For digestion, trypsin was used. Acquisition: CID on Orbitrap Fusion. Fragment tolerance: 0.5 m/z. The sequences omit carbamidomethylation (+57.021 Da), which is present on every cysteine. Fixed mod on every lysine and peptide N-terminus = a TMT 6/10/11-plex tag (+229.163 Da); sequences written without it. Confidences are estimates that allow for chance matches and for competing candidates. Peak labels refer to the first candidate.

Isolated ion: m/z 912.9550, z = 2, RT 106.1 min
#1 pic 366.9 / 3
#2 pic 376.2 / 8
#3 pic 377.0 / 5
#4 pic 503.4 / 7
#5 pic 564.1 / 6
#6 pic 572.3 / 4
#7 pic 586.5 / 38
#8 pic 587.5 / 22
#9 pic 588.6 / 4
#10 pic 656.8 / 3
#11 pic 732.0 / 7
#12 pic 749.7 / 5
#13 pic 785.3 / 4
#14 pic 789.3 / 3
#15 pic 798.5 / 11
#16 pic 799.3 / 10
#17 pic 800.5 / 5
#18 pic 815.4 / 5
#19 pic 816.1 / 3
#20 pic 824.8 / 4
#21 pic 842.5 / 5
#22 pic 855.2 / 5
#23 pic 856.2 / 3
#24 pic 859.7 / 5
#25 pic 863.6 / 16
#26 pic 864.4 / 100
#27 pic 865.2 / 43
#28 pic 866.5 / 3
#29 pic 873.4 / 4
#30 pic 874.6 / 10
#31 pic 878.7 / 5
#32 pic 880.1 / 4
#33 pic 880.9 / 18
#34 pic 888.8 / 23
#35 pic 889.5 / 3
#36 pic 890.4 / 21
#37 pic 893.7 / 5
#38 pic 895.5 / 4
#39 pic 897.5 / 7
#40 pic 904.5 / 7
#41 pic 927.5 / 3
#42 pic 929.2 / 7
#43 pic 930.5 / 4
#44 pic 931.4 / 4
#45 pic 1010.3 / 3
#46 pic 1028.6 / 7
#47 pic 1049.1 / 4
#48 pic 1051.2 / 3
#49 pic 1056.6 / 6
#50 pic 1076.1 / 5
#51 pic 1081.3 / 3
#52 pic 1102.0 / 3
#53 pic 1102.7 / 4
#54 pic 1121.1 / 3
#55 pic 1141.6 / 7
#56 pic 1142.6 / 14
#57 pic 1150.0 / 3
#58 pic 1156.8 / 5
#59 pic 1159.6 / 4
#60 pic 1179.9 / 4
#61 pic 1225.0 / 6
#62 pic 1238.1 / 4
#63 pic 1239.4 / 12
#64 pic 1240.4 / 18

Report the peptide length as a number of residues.
A total of 12 residues.

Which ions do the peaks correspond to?
prec-H3PO4 2+ at 864.4, y3 at 586.5, b9 at 1239.4, y5 at 798.5, b3 at 503.4, b9-H3PO4 at 1141.6, y7 at 1056.6, b4-H3PO4 at 572.3, y6 at 927.5

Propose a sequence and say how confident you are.
SADS(+79.97)VEEPDPLK (95%)

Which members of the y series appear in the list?
y3, y5, y6 and y7.

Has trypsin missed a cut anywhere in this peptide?
Count: 0.